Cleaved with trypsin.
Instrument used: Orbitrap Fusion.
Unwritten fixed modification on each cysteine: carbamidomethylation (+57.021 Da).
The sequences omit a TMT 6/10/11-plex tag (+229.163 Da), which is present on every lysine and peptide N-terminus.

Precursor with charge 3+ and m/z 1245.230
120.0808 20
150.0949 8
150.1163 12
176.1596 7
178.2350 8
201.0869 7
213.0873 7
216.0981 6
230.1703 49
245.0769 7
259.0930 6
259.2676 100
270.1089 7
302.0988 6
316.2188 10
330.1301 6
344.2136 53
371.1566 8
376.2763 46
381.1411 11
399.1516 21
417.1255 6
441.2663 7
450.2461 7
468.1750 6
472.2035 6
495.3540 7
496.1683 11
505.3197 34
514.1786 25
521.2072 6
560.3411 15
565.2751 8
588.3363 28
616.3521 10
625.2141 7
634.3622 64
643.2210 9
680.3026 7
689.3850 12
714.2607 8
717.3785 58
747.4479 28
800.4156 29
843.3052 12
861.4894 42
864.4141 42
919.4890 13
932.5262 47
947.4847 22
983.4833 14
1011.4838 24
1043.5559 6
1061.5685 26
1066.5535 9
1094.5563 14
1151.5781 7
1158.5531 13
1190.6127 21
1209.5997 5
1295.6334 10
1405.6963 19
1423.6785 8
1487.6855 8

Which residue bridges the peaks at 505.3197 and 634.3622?
For a gap of 129.0425, the match is glutamate (E), with residue mass 129.0426.

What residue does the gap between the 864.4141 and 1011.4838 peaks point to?
The two peaks differ by 147.0697; this matches phenylalanine (F), residue mass 147.0684.

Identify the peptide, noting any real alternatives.
#1 NPFEM(ox)FFGGSQPNGEDEAESQEEANIEEK (0.99)

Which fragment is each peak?
- 120.0808: F immonium
- 201.0869: internal EA
- 216.0981: internal SQ
- 230.1703: intact tag
- 245.0769: internal ED
- 259.0930: internal EE
- 302.0988: internal GED
- 316.2188: a1
- 330.1301: internal EAE
- 344.2136: b1
- 376.2763: y1
- 441.2663: b2
- 505.3197: y2
- 521.2072: internal PFEM(ox)
- 560.3411: a3
- 588.3363: b3
- 616.3521: y3-H2O
- 634.3622: y3
- 689.3850: a4
- 717.3785: b4
- 747.4479: y4
- 800.4156: b5-CH4SO
- 861.4894: y5
- 864.4141: b5
- 932.5262: y6
- 947.4847: b6-CH4SO
- 983.4833: a6
- 1011.4838: b6
- 1043.5559: y7-H2O
- 1061.5685: y7
- 1094.5563: b7-CH4SO
- 1151.5781: b8-CH4SO
- 1158.5531: b7
- 1190.6127: y8
- 1295.6334: b10-CH4SO
- 1405.6963: y10
- 1423.6785: b11-CH4SO
- 1487.6855: b11

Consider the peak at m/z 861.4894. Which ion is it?
The peak at m/z 861.4894 is assigned to y5, which represents the last 5 residues (NIEEK), charge 1+.

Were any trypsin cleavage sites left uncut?
No missed cleavages.